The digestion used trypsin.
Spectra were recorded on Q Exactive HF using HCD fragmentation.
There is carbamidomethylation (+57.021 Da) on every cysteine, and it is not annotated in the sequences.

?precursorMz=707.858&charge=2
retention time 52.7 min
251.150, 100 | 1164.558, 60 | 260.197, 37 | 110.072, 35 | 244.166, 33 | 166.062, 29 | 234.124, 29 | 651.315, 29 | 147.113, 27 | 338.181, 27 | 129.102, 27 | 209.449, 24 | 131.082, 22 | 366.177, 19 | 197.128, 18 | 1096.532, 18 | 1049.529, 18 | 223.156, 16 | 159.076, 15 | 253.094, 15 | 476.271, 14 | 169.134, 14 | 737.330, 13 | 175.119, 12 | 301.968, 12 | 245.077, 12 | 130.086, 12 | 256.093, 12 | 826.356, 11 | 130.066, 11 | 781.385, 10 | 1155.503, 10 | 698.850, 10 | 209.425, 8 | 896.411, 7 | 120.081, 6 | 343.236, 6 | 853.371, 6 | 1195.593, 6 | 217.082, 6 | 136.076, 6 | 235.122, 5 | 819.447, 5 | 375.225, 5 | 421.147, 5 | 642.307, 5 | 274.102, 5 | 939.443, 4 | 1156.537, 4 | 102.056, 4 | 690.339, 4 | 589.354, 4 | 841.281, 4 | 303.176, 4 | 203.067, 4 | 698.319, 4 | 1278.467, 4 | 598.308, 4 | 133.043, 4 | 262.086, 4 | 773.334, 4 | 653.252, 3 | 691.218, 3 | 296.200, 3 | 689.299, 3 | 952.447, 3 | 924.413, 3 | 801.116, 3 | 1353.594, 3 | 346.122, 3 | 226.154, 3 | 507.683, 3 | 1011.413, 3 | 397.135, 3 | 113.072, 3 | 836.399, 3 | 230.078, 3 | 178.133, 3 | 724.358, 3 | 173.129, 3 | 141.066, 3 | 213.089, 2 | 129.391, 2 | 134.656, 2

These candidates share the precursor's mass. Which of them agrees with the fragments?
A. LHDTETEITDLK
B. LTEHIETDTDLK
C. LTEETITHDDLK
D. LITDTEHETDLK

The peptide is LHDTETEITDLK (A). For the b and y ions, the match counts are 14 for A, 7 for B, 5 for C and 7 for D.

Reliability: high
Ions assigned:
102.056 immonium E
110.072 immonium H
129.102 y1-H2O
130.086 y1-NH3
147.113 y1
217.082 int. DT
223.156 a2
251.150 b2
253.094 int. HD
260.197 y2
338.181 a3
346.122 int. DTE
366.177 b3
375.225 y3
476.271 y4
589.354 y5
642.307 y11-H2O++
651.315 y11++
698.850 parent-H2O++
819.447 y7
826.356 b7
939.443 b8
1049.529 y9
1155.503 b10
1164.558 y10